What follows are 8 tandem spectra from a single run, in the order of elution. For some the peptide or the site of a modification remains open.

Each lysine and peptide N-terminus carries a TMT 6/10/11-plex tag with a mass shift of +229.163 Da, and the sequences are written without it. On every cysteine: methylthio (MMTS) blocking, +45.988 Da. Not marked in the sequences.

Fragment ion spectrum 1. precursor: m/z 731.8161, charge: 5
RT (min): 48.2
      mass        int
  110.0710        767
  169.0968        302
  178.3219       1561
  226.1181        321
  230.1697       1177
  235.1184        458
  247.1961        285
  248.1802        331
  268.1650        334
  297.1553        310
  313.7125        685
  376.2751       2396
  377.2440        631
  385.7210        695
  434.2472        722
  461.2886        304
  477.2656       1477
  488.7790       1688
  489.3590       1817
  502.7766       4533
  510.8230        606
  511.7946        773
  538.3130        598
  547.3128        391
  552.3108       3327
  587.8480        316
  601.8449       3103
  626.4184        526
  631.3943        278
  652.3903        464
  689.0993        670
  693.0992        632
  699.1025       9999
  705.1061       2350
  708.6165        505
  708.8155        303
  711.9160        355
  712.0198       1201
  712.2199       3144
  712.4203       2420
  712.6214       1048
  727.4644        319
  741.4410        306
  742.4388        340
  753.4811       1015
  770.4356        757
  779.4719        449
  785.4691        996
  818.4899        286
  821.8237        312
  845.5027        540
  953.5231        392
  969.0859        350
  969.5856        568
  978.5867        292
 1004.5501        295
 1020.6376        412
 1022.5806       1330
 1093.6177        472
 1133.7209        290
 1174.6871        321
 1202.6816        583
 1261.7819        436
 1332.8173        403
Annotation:
376.2751,y1 +K
489.3590,y2 +I
626.4184,y3 +H
313.7125,y3(2+)
727.4644,y4 +T
770.4356,b5
385.7210,b5(2+)
434.2472,b6(2+) +P
1004.5501,b7 +H
502.7766,b7(2+)
552.3108,b8(2+) +V
1202.6816,b9 +V
601.8449,b9(2+)
652.3903,b14(3+)
741.4410,b17(3+) +PAV
821.8237,b19(3+) +IQ
845.5027,b20(3+) +A
1022.5806,y7-H3PO4
511.7946,y7-H3PO4(2+)
547.3128,y8-H3PO4(2+)
742.4388,a5
1174.6871,a9
712.0198,parent-H3PO4(5+)
169.0968,internal-PA
226.1181,internal-PQ
235.1184,internal-PH
268.1650,internal-PAV
297.1553,internal-PQA
753.4811,internal-PQAVK
110.0710,imm. H
230.1697,whole tag
712.2199,parent-H3PO4(5+) isotope
712.4203,parent-H3PO4(5+) 2nd isotope
712.6214,parent-H3PO4(5+) 3rd isotope
Leading candidate: RPASEPHVVPQAVKPAVIQAPS(+79.97)ETHIK at M+1 (prob. 90%)
PTMs: phosphorylation on S22
Bonds covered: 13 of 26
Taxon: Mus musculus

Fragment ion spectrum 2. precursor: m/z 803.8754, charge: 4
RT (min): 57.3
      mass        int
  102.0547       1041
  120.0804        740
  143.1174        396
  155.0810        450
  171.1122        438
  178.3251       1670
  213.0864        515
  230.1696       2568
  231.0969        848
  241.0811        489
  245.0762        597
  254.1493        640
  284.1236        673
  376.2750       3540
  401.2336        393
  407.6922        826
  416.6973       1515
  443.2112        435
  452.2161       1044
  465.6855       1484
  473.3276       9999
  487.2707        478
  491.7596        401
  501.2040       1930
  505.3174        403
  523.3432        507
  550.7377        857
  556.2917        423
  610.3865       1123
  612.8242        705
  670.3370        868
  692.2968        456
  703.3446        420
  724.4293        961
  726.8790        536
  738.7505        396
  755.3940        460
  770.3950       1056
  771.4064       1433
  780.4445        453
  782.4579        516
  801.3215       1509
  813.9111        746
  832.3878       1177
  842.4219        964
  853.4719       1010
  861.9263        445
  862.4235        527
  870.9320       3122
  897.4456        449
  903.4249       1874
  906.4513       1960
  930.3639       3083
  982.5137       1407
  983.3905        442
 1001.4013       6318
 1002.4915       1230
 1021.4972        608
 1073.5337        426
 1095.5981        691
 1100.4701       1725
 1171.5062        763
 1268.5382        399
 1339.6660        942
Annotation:
376.2750,y1 +K
473.3276,y2 +P
610.3865,y3 +H
724.4293,y4 +N
853.4719,y5 +E
982.5137,y6 +Q(+0.98)
491.7596,y6(2+)
1095.5981,y7 +L
612.8242,y8(2+) +E
1339.6660,y9 +D
670.3370,y9(2+)
726.8790,y10(2+) +L
770.3950,y11(2+) +S
813.9111,y12(2+) +S
842.4219,y13(2+) +G
870.9320,y14(2+) +G
906.4513,y15(2+) +A
1021.4972,y17(2+) +TE
801.3215,b5
930.3639,b6 +E
1001.4013,b7 +A
1100.4701,b8 +V
1171.5062,b9 +A
861.9263,y14-H2O(2+)
862.4235,y14-NH3(2+)
897.4456,y15-H2O(2+)
487.2707,b3-H3PO4
703.3446,b5-H3PO4
832.3878,b6-H3PO4
903.4249,b7-H3PO4
983.3905,b7-H2O
1002.4915,b8-H3PO4
1073.5337,b9-H3PO4
143.1174,internal-AV-CO
171.1122,internal-AV
213.0864,internal-TE-H2O
231.0969,internal-TE
245.0762,internal-DE
102.0547,imm. E
230.1696,whole tag
Leading candidate: ST(+79.97)SSEEAVATEAGGSSLDELQ(+0.98)ENHPK (prob. 90%)
PTMs: phosphorylation on T2 and deamidation on Q21
Precursor error: -2.7 ppm
Bonds covered: 20 of 25
Taxon: Mus musculus

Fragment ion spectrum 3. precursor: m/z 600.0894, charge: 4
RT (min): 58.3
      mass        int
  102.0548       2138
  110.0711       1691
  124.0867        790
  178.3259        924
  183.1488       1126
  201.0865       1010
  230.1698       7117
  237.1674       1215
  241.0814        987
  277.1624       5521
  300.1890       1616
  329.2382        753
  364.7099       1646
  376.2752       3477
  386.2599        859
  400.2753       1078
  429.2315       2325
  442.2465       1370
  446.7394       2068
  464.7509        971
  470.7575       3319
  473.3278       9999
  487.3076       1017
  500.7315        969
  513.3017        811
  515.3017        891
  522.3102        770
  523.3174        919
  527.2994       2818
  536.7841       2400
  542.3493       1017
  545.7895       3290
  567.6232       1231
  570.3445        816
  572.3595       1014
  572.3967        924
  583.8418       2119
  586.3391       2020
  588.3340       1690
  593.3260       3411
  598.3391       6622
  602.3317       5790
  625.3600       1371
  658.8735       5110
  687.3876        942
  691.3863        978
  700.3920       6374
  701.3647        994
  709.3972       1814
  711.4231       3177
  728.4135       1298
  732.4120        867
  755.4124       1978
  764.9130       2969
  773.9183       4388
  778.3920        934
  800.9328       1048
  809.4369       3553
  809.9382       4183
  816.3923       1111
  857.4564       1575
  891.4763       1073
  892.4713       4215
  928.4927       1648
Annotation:
376.2752,y1 +K
473.3278,y2 +P
237.1674,y2(2+)
570.3445,y3 +N(-17.03)
329.2382,b1 +V
400.2753,b2 +A
755.4124,b5 +PEE
892.4713,b6 +H
446.7394,b6(2+)
545.7895,b8(2+) +PT
602.3317,b9(2+) +L
658.8735,b10(2+) +L
709.3972,b11(2+) +T
773.9183,b12(2+) +E
809.4369,b13(2+) +A
277.1624,y3-NH3(2+)
536.7841,b8-H2O(2+)
593.3260,b9-H2O(2+)
700.3920,b11-H2O(2+)
764.9130,b12-H2O(2+)
201.0865,internal-EA
102.0548,imm. E
110.0711,imm. H
230.1698,whole tag
809.9382,b13(2+) isotope
Leading candidate: VAPEEHPTLLTEAPLN(-17.03)PK (prob. 70%); else anything else (prob. 30%)

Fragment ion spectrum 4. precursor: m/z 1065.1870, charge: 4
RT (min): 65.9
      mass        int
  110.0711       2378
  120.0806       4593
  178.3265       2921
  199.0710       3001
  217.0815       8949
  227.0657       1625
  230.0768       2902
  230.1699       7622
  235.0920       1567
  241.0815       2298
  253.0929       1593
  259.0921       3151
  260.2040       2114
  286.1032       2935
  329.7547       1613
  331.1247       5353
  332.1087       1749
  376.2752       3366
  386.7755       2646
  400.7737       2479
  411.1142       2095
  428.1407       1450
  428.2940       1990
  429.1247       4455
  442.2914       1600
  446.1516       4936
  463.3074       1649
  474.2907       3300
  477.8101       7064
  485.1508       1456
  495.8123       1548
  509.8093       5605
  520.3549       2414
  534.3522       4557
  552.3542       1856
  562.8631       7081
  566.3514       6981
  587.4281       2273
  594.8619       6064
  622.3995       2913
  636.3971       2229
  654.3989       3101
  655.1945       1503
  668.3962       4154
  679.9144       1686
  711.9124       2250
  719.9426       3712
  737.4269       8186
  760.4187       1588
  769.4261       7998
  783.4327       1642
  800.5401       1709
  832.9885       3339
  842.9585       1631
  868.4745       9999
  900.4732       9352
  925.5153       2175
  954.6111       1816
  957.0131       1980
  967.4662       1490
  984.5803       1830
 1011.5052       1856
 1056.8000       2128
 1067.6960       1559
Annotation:
587.4281,b1 +K
800.5401,b3 +VN
400.7737,b3(2+)
474.2907,b4(2+) +M(+15.99)
509.8093,b5(2+) +A
566.3514,b6(2+) +L
594.8619,b7(2+) +G
668.3962,b8(2+) +F
711.9124,b9(2+) +S
769.4261,b10(2+) +D
842.9585,b11(2+) +F
900.4732,b12(2+) +D
957.0131,b13(2+) +L
217.0815,y2-H3PO4
331.1247,y3-H3PO4
446.1516,y4-H3PO4
954.6111,b5-CH4SO
1067.6960,b6-CH4SO
760.4187,b10-H2O(2+)
110.0711,imm. H
120.0806,imm. F
230.1699,whole tag
Leading candidate: KVNM(+15.99)ALGFSDFDLSEGDDDDHDGDDAENDVDNS(+79.97)E at M+1 (prob. 65%); else KVNM(+15.99)ALGFSDFDLS(+79.97)EGDDDDHDGDDAENDVDNSE at M+1 (prob. 15%); else KVNM(+15.99)ALGFSDFDLSEGDDDDHDGDDAEN(+0.98)DVDNS(+79.97)E (prob. 10%)
Taxon: Mus musculus

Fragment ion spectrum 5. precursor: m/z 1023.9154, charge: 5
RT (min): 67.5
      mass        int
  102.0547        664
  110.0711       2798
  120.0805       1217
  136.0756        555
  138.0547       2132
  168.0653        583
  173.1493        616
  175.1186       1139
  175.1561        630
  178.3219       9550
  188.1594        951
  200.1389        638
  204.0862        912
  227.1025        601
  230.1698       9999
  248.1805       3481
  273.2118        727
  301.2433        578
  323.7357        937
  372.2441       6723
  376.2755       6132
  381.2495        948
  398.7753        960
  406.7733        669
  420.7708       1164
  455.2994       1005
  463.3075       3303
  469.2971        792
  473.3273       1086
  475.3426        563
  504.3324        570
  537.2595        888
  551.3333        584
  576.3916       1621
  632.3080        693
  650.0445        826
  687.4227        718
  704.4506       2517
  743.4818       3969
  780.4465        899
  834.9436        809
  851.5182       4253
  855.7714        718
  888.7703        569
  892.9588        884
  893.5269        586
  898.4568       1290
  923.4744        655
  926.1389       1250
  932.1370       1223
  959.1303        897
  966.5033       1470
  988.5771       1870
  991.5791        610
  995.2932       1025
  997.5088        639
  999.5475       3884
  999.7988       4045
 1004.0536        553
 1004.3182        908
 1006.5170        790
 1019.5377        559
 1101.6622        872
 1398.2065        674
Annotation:
376.2755,y1 +K
463.3075,y2 +S
576.3916,y3 +I
704.4506,y4 +Q
851.5182,y5 +F
988.5771,y6 +H
1101.6622,y7 +L
551.3333,y7(2+)
834.9436,y12(2+)
687.4227,y4-NH3
997.5088,y15-NH3(2+)
743.4818,b3-H3PO4
372.2441,b3-H3PO4(2+)
420.7708,b4-H3PO4(2+)
469.2971,b5-H3PO4(2+)
102.0547,imm. E
110.0711,imm. H
120.0805,imm. F
136.0756,imm. Y
230.1698,whole tag
Leading candidate: SKS(+79.97)PPPPEEEAKDEEEDQTLVNLDTYTSDLHFQISK at M+2 (prob. 80%); else S(+79.97)KSPPPPEEEAKDEEEDQTLVNLDTYTSDLHFQISK at M+2 (prob. 5%); else anything else (prob. 15%)
Taxon: Mus musculus

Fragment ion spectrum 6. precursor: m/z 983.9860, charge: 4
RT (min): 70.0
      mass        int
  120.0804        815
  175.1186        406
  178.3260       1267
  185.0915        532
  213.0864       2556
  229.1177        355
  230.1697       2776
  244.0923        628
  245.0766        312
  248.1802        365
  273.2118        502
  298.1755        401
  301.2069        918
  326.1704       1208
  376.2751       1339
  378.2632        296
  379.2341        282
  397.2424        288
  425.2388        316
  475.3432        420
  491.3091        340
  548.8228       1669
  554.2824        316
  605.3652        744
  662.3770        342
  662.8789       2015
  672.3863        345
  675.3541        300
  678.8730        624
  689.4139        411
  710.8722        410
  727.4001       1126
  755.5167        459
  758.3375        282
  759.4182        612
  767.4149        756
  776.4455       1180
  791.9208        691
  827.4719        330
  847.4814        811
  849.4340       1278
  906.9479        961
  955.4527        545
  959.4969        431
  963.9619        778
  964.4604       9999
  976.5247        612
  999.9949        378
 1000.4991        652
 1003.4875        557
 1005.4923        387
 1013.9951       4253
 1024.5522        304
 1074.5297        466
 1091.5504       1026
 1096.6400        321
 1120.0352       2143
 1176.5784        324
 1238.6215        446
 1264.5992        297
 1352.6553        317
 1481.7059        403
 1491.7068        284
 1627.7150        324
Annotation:
301.2069,b1 +A
755.5167,b3 +PK
378.2632,b3(2+)
491.3091,b5(2+) +PE
1096.6400,b6 +D
548.8228,b6(2+)
605.3652,b7(2+) +I
662.8789,b8(2+) +D
727.4001,b9(2+) +E
791.9208,b10(2+) +E
849.4340,b11(2+) +D
906.9479,b12(2+) +D
964.4604,b13(2+) +D
1013.9951,b14(2+) +V
1120.0352,b16(2+) +PD
1176.5784,b17(2+) +L
672.3863,y4-H2O
759.4182,y5-H2O
959.4969,y7-H2O
1074.5297,y8-H2O
955.4527,b13-H2O(2+)
273.2118,a1
185.0915,internal-PD-CO
213.0864,internal-PD
229.1177,internal-DI
244.0923,internal-EN
245.0766,internal-ED
326.1704,internal-PDL
425.2388,internal-VPDL
554.2824,internal-PDLVE
120.0804,imm. F
230.1697,whole tag
Leading candidate: APKPEDIDEEDDDVPDLVENFDEASKNEA (prob. 99%)
PTMs: only the fixed ones
Precursor error: +5.2 ppm
Bonds covered: 14 of 28
Taxon: Mus musculus
Termini: one end was not made by the enzyme

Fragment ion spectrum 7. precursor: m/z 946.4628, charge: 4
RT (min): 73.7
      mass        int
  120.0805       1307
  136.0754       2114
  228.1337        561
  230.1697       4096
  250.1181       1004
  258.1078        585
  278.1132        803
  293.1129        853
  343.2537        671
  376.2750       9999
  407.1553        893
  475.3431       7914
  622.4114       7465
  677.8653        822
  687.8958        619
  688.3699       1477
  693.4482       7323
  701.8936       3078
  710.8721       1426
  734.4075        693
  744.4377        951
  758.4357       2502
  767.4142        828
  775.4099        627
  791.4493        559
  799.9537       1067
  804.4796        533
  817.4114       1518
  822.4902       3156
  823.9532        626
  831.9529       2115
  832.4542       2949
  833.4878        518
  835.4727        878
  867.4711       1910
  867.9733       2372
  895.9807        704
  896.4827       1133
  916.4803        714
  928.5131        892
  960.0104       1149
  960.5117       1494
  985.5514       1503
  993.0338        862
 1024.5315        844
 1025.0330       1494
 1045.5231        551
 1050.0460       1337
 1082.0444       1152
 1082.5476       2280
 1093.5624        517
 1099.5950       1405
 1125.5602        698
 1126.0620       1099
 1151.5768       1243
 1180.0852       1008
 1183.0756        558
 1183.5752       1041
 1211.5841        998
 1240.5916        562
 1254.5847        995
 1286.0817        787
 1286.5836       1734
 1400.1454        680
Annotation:
376.2750,y1 +K
475.3431,y2 +V
622.4114,y3 +F
693.4482,y4 +A
822.4902,y5 +E
985.5514,y6 +Y
1099.5950,y7 +N
343.2537,b1 +L
688.3699,b4 +TED
817.4114,b5 +E
916.4803,b6 +V
1045.5231,b7 +E
701.8936,b8(2+) +K
758.4357,b9(2+) +L
831.9529,b10(2+) +M(+15.99)
867.4711,b11(2+) +A
895.9807,b12(2+) +G
960.0104,b13(2+) +Q
1024.5315,b14(2+) +E
1082.0444,b15(2+) +D
1125.5602,b16(2+) +S
1183.0756,b17(2+) +N(+0.98)
1211.5841,b18(2+) +G
1286.0817,b19(2+) +C
804.4796,y5-H2O
228.1337,internal-IN
250.1181,internal-NY-CO
258.1078,internal-QE
278.1132,internal-NY
293.1129,internal-YE
407.1553,internal-NYE
120.0805,imm. F
136.0754,imm. Y
230.1697,whole tag
832.4542,b10(2+) isotope
867.9733,b11(2+) isotope
896.4827,b12(2+) isotope
960.5117,b13(2+) isotope
1025.0330,b14(2+) isotope
1082.5476,b15(2+) isotope
1126.0620,b16(2+) isotope
1183.5752,b17(2+) isotope
1286.5836,b19(2+) isotope
Leading candidate: LTEDEVEKLM(+15.99)AGQEDSN(+0.98)GCINYEAFVK (prob. 95%)
PTMs: oxidation on M10 and deamidation on N17
Precursor error: -3.3 ppm
Bonds covered: 24 of 26
Taxon: Mus musculus

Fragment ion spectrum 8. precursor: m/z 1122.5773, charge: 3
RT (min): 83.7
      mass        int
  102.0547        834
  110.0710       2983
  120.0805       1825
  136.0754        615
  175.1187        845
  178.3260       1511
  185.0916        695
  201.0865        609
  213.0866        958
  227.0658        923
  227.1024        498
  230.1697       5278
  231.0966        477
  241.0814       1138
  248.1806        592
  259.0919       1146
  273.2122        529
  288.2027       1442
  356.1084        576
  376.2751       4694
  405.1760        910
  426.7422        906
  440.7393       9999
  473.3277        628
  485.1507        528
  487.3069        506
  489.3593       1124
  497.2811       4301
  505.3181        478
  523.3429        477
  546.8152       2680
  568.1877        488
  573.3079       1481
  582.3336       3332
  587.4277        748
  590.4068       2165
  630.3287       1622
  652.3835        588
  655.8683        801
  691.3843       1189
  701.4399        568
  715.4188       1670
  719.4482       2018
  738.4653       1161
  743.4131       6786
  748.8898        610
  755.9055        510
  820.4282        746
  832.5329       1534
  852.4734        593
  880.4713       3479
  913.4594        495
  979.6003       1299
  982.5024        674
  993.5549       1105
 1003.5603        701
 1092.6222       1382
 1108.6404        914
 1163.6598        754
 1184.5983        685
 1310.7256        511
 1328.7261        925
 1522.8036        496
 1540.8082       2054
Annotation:
376.2751,y1 +K
489.3593,y2 +L
590.4068,y3 +T
719.4482,y4 +E
832.5329,y5 +L
979.6003,y6 +F
1108.6404,y7 +E
1328.7261,y9 +GY
1540.8082,y11 +PD
573.3079,b3 +DLD
630.3287,b4 +G
743.4131,b5 +I
880.4713,b6 +H
440.7393,b6(2+)
993.5549,b7 +I
497.2811,b7(2+)
1092.6222,b8 +V
546.8152,b8(2+)
1163.6598,b9 +A
582.3336,b9(2+)
1310.7256,b10 +F
655.8683,b10(2+)
691.3843,b11(2+) +A
755.9055,b12(2+) +E
820.4282,b13(2+) +E
913.4594,b15(2+) +AD
701.4399,y4-H2O
1522.8036,y11-H2O
715.4188,a5
852.4734,a6
185.0916,internal-DP-CO
201.0865,internal-AE
213.0866,internal-DP
231.0966,internal-ET
241.0814,internal-EE-H2O
259.0919,internal-EE
102.0547,imm. E
110.0710,imm. H
120.0805,imm. F
136.0754,imm. Y
230.1697,whole tag
Leading candidate: DLDGIHIVAFAEEADPDGYEFLETLK (prob. 99%)
PTMs: only the fixed ones
Precursor error: -0.6 ppm
Bonds covered: 20 of 25
Taxon: Mus musculus
Termini: one end was not made by the enzyme

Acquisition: Taxonomy: Mus musculus. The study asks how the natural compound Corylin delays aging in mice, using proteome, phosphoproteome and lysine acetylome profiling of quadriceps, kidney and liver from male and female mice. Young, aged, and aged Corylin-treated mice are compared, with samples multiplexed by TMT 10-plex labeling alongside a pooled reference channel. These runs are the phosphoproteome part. Experimental condition: strain: C57BL/6J; material: quadriceps muscle; extract: TiO2 phosphopeptide enrichment (acetyl-lysine flow-through); sex: female; mixed groups: young, aged, aged + Corylin, pooled reference. Peptides were produced with trypsin as the protease. Source instrument: Orbitrap Fusion Lumos.